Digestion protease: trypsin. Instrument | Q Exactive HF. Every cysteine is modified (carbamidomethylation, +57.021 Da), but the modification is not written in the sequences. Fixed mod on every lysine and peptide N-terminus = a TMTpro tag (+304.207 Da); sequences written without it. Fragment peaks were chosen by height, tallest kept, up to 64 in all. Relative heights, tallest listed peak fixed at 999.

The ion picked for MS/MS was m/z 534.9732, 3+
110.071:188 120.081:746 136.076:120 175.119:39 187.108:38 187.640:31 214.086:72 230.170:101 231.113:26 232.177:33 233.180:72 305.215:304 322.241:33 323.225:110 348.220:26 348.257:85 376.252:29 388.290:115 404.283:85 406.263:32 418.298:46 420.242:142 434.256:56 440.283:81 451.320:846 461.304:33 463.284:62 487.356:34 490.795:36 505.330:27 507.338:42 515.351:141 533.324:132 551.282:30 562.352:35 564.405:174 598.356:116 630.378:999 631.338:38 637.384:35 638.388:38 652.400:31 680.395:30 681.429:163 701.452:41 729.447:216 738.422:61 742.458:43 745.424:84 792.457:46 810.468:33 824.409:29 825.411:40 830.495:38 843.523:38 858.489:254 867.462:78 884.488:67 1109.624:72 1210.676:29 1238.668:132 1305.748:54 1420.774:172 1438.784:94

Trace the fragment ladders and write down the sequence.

Precursor at m/z 534.9732 and 3+, hence neutral mass 1601.898 Da.

y ions read from the C-terminal end; the starting point is water plus a proton (19.018):
y1 451.320: +432.302 = K(+304.21)
y2 598.356: +147.036 = M(+15.99)
y3 745.424: +147.068 = F
Intact peptide (MH+) less the final y ion: 857.48 = an unread stretch

b ladder, read from the N-terminal end, beginning with a proton (1.007):
b2 515.351: +514.344 = a mass that would fit L/I + P, after taking off the terminal +304.21
b3 630.378: +115.027 = D
b4 729.447: +99.069 = V
b5 858.489: +129.042 = E
Taking water and the last b ion from MH+ leaves 726.41 = an unread stretch

From these steps alone: [gap 514.344]DVEFM(+15.99)K.

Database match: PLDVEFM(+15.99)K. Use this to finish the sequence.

(+304.21)-PL weighs 514.344, for the gap of 514.344.
Peptide mass: 1601.898 Da (calculated).

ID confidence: near certain
Fragment ions: [(630.378, "b3"), (451.320, "y1"), (120.081, "imm F"), (305.215, "whole tag"), (858.489, "b5"), (729.447, "b4"), (681.429, "y3-CH4SO"), (515.351, "b2"), (598.356, "y2"), (745.424, "y3"), (701.452, "a4"), (830.495, "a5"), (487.356, "a2"), (810.468, "y4-CH4SO")]